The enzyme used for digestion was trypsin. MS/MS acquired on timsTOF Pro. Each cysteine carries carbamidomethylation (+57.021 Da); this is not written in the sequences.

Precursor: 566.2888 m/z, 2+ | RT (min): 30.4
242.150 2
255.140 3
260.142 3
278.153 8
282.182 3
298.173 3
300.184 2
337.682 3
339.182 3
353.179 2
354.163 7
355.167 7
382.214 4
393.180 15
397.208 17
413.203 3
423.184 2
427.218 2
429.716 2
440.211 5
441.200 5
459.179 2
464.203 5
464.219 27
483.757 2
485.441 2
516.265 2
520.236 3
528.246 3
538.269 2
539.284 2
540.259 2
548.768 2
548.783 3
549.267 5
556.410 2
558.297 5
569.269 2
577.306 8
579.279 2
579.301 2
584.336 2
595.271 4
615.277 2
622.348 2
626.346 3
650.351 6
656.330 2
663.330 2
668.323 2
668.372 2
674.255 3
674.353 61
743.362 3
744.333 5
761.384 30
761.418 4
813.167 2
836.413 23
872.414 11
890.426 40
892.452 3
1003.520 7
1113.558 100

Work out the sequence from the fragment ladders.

Converting the precursor at m/z 566.2888 (2+) to neutral mass gives 1130.563 Da.

The y series goes from the C-terminus, and its starting value is water plus a proton (19.018):
y2 278.153: +259.135 = a gap consistent with K + M
y3 393.180: +115.027 = D
y4 464.219: +71.039 = A
y5 577.306: +113.087 = L/I
y6 674.353: +97.047 = P
y7 761.384: +87.031 = S
y8 890.426: +129.042 = E
y9 1003.520: +113.094 = L/I
The gap from the last y ion to the whole peptide (MH+) is 128.05, which corresponds to Q

b ladder, starting at 1.007 for a proton, read from the N-terminus:
b2 242.150: +241.143 = a gap consistent with L/I + Q
b(n) 668.372: +426.222 = an unresolved gap

Combined: QLESPLAD{259.135}. These steps give only the mass of each gap. Each L may be isoleucine.

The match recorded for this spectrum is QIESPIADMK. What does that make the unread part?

- MK: calculated 259.135, observed 259.135
Whole peptide: calculated 1130.564 Da, measured 1130.563.

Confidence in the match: 99%
Peak annotations: y6+ (674.353), y8+ (890.426), y7+ (761.384), y4+ (464.219), b8-H2O+ (836.413), int PIAD (397.208), y3+ (393.180), y8-H2O+ (872.414), y5+ (577.306), y2+ (278.153), b3-NH3+ (354.163), y9+ (1003.520), b6-H2O+ (650.351), b4-NH3+ (441.200), b4-H2O+ (440.211), y2-H2O+ (260.142), y6++ (337.682), int PIADM (528.246), y7-H2O+ (743.362), int PIA (282.182), b2+ (242.150), b3-H2O+ (353.179), b6+ (668.372), int IESP (427.218)